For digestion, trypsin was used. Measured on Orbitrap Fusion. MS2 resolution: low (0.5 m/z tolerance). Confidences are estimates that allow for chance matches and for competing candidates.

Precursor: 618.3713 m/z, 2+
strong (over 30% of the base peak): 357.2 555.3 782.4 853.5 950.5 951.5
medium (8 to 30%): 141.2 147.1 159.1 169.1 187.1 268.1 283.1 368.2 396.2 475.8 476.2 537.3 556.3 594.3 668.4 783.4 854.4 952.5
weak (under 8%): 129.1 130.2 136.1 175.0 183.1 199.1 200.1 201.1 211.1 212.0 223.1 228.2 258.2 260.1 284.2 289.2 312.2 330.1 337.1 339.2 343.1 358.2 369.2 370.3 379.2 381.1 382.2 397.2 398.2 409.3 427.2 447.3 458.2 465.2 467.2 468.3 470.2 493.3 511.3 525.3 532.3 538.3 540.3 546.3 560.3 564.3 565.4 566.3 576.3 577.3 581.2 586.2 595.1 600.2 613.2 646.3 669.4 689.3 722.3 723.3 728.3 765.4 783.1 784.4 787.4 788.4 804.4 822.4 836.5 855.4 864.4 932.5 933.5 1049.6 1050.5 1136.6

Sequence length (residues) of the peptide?
The peptide has 12 residues.

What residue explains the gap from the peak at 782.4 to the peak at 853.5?
Delta = 71.1; match: alanine (A) (residue mass 71.0).

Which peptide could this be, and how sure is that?
VSVPANLPTPLK
Match probability: 99%

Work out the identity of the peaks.
147.1 y_1; 159.1 a_2; 169.1 b_2-H2O; 187.1 b_2; 258.2 a_3; 268.1 b_3-H2O; 339.2 y_3-H2O; 357.2 y_3; 358.2 y_3 isotope; 475.8 y_9++; 537.3 y_5-H2O; 555.3 y_5; 556.3 y_5 isotope; 668.4 y_6; 669.4 y_6 isotope; 782.4 y_7; 836.5 y_8-NH3; 853.5 y_8; 854.4 y_8 isotope; 932.5 y_9-H2O; 950.5 y_9; 951.5 y_9 isotope; 1049.6 y_10; 1136.6 y_11